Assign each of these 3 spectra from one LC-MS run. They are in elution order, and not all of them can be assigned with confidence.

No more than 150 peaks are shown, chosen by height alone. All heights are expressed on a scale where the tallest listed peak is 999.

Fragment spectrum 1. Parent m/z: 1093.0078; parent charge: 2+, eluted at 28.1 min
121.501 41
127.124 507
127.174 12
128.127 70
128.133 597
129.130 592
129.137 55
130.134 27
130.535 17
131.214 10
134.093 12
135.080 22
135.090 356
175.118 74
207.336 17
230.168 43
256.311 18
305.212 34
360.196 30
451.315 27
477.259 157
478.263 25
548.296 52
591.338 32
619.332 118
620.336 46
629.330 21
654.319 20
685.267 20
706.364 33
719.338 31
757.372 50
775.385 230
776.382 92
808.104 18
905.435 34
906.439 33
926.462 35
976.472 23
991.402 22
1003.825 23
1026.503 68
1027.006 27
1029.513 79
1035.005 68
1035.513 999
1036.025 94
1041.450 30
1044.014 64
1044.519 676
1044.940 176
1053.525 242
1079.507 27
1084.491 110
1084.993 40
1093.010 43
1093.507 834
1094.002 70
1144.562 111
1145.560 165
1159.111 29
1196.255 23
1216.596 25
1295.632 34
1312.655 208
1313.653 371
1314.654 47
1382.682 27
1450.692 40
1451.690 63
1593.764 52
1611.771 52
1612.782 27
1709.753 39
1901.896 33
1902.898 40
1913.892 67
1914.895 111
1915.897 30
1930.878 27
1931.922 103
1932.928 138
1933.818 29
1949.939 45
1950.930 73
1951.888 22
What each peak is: 127.124 reporter ion; 128.127 reporter ion; 128.133 reporter ion; 129.130 reporter ion; 129.137 reporter ion; 130.134 reporter ion; 175.118 y1+; 305.212 intact tag; 360.196 y4+; 477.259 b2+; 478.263 b2+ isotope; 548.296 b3+; 591.338 a4+; 619.332 b4+; 620.336 b4+ isotope; 706.364 b5+; 719.338 y8+; 775.385 b6-H3PO4+; 776.382 b6-H3PO4+ isotope; 905.435 y10+; 906.439 y10+ isotope; 976.472 y11+; 1041.450 b8+; 1044.014 parent-H3PO4++; 1084.491 parent-NH3++; 1084.993 parent-NH3++ isotope; 1093.010 parent++; 1144.562 y13+; 1295.632 y15-NH3+; 1312.655 y15+
Best candidate: [+304.2071]-GDAASS[+79.9663]PAPAASVGSSQGGAR (confidence 98%)
Source protein: Chromosome transmission fidelity protein 18 homolog (CHTF18, Q8WVB6)
Position in protein: 59-79

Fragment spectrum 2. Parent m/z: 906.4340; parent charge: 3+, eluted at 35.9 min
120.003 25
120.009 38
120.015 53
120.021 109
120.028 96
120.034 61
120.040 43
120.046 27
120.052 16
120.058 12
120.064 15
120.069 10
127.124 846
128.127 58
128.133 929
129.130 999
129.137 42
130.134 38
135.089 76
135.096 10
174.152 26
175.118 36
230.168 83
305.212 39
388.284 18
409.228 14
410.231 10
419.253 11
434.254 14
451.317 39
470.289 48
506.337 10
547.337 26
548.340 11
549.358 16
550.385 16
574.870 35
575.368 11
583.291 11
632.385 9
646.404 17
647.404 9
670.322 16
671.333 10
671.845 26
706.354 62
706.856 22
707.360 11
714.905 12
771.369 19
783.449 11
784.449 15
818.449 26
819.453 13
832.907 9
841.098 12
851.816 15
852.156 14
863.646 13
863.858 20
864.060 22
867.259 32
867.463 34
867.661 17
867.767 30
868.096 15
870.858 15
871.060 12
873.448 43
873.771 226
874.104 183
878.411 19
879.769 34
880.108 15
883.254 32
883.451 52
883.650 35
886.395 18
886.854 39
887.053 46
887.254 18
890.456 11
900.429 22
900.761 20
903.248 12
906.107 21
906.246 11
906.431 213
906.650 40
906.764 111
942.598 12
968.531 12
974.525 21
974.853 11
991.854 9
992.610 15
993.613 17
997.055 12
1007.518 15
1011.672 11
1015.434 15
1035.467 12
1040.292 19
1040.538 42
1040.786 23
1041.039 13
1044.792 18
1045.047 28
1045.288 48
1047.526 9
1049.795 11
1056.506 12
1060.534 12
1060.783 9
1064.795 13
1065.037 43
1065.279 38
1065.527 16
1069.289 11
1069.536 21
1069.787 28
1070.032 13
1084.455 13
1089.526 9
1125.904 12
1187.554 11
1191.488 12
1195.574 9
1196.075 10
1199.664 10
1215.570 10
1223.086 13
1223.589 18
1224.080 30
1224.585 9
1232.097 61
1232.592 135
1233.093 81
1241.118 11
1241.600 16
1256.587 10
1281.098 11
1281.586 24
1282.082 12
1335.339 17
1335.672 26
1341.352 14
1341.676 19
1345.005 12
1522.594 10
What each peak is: 127.124 reporter ion; 128.127 reporter ion; 128.133 reporter ion; 129.130 reporter ion; 129.137 reporter ion; 130.134 reporter ion; 305.212 intact tag; 419.253 b1+; 451.317 y1+; 549.358 y4++; 550.385 y2+; 647.404 y3-H2O+; 714.905 y7++; 873.771 parent-H3PO4+++; 874.104 parent-H3PO4+++ isotope; 878.411 b5+; 900.429 parent-H2O+++; 900.761 parent-H2O+++ isotope; 906.431 parent+++; 906.764 parent+++ isotope; 1035.467 b13-H3PO4++; 1084.455 b13++; 1522.594 b11-H3PO4+
Best candidate: [+304.2071]-NSQEDS[+79.9663]EDSEDK[+304.2071]DVK[+304.2071] (confidence 80%) or [+304.2071]-NS[+79.9663]QEDSEDSEDK[+304.2071]DVK[+304.2071] (confidence 5%) or anything else (confidence 15%)
Source protein: Nuclear ubiquitous casein and cyclin-dependent kinase substrate 1 (NUCKS1, Q9H1E3)
Position in protein: 53-67

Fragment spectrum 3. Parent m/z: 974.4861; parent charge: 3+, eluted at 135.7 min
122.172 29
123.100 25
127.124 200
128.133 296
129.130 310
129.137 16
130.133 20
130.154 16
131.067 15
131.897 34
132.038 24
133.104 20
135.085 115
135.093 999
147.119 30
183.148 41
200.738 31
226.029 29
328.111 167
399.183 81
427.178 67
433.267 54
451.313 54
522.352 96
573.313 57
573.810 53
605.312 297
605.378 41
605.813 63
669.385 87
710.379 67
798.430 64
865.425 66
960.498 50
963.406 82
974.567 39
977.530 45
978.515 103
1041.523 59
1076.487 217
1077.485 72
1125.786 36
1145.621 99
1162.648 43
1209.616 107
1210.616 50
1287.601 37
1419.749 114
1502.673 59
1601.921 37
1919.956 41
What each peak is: 127.124 reporter ion; 128.133 reporter ion; 129.130 reporter ion; 129.137 reporter ion; 130.133 reporter ion; 328.111 internal PDD; 427.178 internal PDDV; 433.267 b1+; 451.313 y1+; 522.352 y2+; 573.313 y8-CH4SO++; 573.810 y8-CH4SO++ isotope; 605.312 y8++; 605.813 y8++ isotope; 669.385 y3+; 710.379 y10++; 798.430 y4+; 865.425 b5-H3PO4+; 963.406 b5+; 977.530 y6-CH4SO+; 978.515 b6-H3PO4+; 1041.523 y6+; 1076.487 b6+; 1077.485 b6+ isotope; 1145.621 y8-CH4SO+; 1209.616 y8+; 1210.616 y8+ isotope; 1419.749 y10+; 1502.673 b10+
Best candidate: [+304.2071]-QSS[+79.9663]FEIPDDVPLPAGWEM[+15.9949]AK[+304.2071] (confidence 45%) or [+304.2071]-QS[+79.9663]SFEIPDDVPLPAGWEM[+15.9949]AK[+304.2071] (confidence 40%)

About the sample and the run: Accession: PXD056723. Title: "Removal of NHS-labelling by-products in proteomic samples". Organisms in this study: Homo sapiens and Bos taurus. The study develops a post-labelling treatment to reverse over-labelling of serine, threonine and tyrosine residues by NHS-ester isobaric (TMT) reagents, aiming to improve identification and quantitation. A BSA/casein digest was treated with methanol, ammonium hydroxide, hydroxylamine or methylamine, and TMTpro-labelled Expi293 human cell peptides were quenched with Tris, hydroxylamine or methylamine, then pooled and phospho-enriched to test compatibility with phosphopeptides. The protease used was trypsin. The fragmentation method was HCD, and the measurements were made on Orbitrap Ascend.